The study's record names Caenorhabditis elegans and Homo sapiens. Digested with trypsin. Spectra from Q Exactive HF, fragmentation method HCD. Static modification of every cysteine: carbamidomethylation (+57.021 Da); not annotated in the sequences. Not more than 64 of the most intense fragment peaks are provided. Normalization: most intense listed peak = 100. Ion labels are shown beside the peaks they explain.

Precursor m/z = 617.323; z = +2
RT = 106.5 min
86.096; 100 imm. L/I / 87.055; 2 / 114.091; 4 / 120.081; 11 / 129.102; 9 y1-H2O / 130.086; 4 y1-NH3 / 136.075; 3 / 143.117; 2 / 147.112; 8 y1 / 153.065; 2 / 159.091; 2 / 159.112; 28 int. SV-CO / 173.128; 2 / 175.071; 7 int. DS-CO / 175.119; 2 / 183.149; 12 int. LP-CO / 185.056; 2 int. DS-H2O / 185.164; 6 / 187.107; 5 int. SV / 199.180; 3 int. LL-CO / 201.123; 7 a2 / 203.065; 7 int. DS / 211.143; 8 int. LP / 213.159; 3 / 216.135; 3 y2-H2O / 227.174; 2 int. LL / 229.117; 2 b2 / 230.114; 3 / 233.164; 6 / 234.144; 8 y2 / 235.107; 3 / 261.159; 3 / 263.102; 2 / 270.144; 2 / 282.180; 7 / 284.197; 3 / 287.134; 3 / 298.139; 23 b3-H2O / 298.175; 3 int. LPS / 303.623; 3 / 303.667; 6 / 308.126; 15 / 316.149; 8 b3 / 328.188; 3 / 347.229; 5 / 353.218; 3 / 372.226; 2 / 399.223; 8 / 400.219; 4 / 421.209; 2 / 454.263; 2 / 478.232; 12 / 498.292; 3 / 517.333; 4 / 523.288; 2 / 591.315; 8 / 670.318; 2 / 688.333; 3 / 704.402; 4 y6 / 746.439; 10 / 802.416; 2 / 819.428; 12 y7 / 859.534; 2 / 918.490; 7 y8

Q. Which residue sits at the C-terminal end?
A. Lysine, i.e. K.

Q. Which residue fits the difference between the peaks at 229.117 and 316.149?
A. The spacing of 87.032 matches serine (S), whose residue mass is 87.032.

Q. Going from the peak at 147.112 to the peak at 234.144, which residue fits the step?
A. The difference is 87.032, which corresponds to serine (S), residue mass 87.032.

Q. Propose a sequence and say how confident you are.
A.
- LDSVDM(ox)LLPSK (confidence 95%)

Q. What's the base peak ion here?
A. m/z 86.096 is assigned as imm. L/I, that is, the immonium ion of leucine or isoleucine.

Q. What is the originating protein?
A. Disks large-associated protein 4 (DLGAP4, Q9Y2H0, Homo sapiens), residues 419 to 429.